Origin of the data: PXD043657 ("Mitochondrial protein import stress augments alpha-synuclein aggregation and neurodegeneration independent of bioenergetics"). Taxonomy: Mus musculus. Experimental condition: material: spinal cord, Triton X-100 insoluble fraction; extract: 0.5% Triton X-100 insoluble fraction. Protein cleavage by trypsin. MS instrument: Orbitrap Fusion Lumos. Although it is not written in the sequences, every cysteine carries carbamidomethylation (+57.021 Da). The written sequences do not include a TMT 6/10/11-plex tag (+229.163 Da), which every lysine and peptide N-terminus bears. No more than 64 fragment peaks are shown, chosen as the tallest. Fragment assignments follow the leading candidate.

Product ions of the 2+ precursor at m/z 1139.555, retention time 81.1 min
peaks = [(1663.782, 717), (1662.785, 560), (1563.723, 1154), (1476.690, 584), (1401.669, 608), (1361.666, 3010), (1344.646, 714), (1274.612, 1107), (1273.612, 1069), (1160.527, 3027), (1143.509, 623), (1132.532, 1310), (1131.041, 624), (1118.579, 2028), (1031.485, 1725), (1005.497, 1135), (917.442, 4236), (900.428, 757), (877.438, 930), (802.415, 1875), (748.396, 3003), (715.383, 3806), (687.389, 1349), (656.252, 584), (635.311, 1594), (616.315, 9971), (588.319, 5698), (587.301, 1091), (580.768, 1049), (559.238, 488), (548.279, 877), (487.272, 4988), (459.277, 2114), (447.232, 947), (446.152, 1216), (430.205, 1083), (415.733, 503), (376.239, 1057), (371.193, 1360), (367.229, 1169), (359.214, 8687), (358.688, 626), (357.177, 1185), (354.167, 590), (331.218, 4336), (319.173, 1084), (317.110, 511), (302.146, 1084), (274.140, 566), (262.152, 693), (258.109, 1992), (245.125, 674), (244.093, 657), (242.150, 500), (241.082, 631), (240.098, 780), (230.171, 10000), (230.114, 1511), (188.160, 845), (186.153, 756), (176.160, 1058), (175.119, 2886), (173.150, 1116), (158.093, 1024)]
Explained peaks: 175.119: y1+ +R | 262.152: y2+ +S | 319.173: y3+ +G | 447.232: y4+ +Q | 548.279: y5+ +T | 635.311: y6+ +S | 748.396: y7+ +L | 877.438: y8+ +E | 1005.497: y9+ +Q | 1118.579: y10+ +L | 1361.666: y12+ +NE | 1476.690: y13+ +D | 1563.723: y14+ +S | 1662.785: y15+ +V | 359.214: b1+ +E | 487.272: b2+ +Q | 616.315: b3+ +E | 715.383: b4+ +V | 802.415: b5+ +S | 917.442: b6+ +D | 1031.485: b7+ +N | 1160.527: b8+ +E | 1273.612: b9+ +L | 1401.669: b10+ +Q | 158.093: y1-NH3+ | 245.125: y2-NH3+ | 302.146: y3-NH3+ | 430.205: y4-NH3+ | 1344.646: y12-NH3+ | 1143.509: b8-NH3+ | 331.218: a1+ | 459.277: a2+ | 588.319: a3+ | 687.389: a4+ | 1132.532: a8+ | 1131.041: p-NH3++ | 230.114: internal-TQ | 240.098: internal-QE-H2O | 242.150: internal-LQ | 244.093: internal-NE | 258.109: internal-QE | 317.110: internal-SDN | 357.177: internal-QEV | 371.193: internal-ELQ | 446.152: internal-SDNE | 230.171: cleaved tag | 1274.612: b9+ isotope | 1663.782: y15+ isotope
Plausible peptides:
1. EQEVSDNELQELSTQGSR	confident
PTMs: only the fixed ones
Theoretical neutral mass: 2277.0924 Da
Intensity explained: 89%
Cleavages seen: 17 of 17
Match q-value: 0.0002
From protein: Clusterin (Clu, Q06890)
Organism: Mus musculus
Observed mass: 2277.095 Da
Order taken from the database: none